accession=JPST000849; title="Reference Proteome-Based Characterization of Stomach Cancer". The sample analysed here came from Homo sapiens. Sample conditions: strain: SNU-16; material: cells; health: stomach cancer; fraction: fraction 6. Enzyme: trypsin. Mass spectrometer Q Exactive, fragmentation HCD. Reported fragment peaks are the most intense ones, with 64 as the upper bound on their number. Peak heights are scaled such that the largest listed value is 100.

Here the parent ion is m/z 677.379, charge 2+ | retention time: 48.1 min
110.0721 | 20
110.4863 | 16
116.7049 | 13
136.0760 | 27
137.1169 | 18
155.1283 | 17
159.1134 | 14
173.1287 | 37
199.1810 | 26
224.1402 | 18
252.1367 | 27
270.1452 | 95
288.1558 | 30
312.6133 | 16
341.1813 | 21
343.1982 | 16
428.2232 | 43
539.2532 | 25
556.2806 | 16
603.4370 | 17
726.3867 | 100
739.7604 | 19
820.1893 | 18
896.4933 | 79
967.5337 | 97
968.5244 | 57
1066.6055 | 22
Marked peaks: 155.1283 y1; 428.2232 y4; 556.2806 y5; 726.3867 y7; 896.4933 y9; 967.5337 y10; 1066.6055 y11; 288.1558 b3; 137.1169 y1-H2O; 539.2532 y5-NH3; 270.1452 b3-H2O; 159.1134 a2
First choice: VSTVAGIGIQGTDK(+8.01), near certain
Mods: a heavy SILAC label on K14; Molecular formula: C51[13C]6H100N14[15N]2O21; Explained intensity: 61%; Cleavages seen: 7 of 13; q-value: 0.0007; From protein: NHL repeat-containing protein 2 (NHLRC2, Q8NBF2); Taxon: Homo sapiens